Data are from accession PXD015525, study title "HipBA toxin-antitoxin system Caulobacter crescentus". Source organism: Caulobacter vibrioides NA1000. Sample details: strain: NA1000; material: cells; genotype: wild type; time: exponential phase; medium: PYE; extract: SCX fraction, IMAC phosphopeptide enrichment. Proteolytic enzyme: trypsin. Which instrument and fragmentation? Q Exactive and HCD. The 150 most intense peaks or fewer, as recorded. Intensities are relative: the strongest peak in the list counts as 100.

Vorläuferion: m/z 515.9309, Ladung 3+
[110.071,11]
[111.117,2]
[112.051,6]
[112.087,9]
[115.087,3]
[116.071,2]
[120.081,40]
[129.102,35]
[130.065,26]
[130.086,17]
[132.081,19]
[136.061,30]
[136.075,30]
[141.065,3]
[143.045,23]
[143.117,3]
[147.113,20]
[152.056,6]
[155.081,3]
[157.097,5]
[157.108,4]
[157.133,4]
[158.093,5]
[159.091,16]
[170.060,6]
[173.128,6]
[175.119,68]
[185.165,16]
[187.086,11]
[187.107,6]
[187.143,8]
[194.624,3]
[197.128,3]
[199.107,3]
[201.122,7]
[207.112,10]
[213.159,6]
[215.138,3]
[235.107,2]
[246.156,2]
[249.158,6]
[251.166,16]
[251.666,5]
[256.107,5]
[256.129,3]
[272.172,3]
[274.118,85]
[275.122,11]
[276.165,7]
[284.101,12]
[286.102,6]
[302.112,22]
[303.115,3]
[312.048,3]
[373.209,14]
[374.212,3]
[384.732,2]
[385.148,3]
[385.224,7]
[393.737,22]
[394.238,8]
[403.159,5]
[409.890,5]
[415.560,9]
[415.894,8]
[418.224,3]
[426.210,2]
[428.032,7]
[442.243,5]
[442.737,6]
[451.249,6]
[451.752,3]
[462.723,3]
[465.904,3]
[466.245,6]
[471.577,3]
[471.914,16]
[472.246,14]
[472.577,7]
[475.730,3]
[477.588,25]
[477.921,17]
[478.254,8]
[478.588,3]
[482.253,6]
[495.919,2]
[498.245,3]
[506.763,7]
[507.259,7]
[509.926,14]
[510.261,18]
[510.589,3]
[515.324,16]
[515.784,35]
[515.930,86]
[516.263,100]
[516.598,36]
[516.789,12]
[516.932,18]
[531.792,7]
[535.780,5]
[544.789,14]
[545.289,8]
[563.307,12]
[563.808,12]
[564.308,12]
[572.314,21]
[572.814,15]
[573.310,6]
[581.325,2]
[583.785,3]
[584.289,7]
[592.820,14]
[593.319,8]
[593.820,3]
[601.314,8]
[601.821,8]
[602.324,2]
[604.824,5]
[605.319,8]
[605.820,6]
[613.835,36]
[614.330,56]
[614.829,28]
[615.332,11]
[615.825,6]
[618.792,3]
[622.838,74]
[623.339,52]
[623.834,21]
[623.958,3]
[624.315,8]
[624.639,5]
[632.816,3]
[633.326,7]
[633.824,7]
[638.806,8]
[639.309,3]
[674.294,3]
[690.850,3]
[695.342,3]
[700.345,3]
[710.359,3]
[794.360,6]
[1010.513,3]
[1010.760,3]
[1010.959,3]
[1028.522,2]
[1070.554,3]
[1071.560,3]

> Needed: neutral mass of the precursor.
Taking the proton mass 1.00728 off the m/z and then multiplying by 3 gives 1544.771 Da.

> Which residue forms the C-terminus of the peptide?
Residue: arginine (R).

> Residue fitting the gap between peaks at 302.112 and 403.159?
The distance between the peaks is 101.047, which fits the residue mass of threonine (T), 101.048.

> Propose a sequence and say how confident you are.
DWTLEDREGLRR
Estimated confidence: 99%
Next best: n/a

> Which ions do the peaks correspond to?
175.119 is y1, 251.166 is y4^2+, 393.737 is y6^2+, 451.249 is y7^2+, 572.314 is y9^2+, 622.838 is y10^2+, 415.560 is y10^3+, 477.588 is y11^3+, 302.112 is b2, 403.159 is b3, 157.108 is y1-18, 158.093 is y1-17, 384.732 is y6-18^2+, 385.224 is y6-17^2+, 442.243 is y7-18^2+, 442.737 is y7-17^2+, 506.763 is y8-18^2+, 507.259 is y8-17^2+, 563.307 is y9-18^2+, 563.808 is y9-17^2+, 613.835 is y10-18^2+, 614.330 is y10-17^2+, 284.101 is b2-18, 385.148 is b3-18, 274.118 is a2, 509.926 is prec-18^3+, 510.261 is prec-17^3+, 515.930 is prec^3+, 187.143 is int. TL-28, 197.128 is int. TL-18, 215.138 is int. TL, 112.087 is R-17 immonium, 159.091 is W immonium, 251.666 is y4^2+ isotope, 275.122 is a2 isotope, 303.115 is b2 isotope, 394.238 is y6^2+ isotope, 415.894 is y10^3+ isotope, 451.752 is y7^2+ isotope, 477.921 is y11^3+ isotope, 478.254 is y11^3+ 2nd isotope, 478.588 is y11^3+ 3rd isotope, 516.263 is prec^3+ isotope, 516.598 is prec^3+ 2nd isotope, 516.932 is prec^3+ 3rd isotope, 564.308 is y9-17^2+ isotope, 572.814 is y9^2+ isotope, 614.829 is y10-17^2+ isotope, 615.332 is y10-17^2+ 2nd isotope, 623.339 is y10^2+ isotope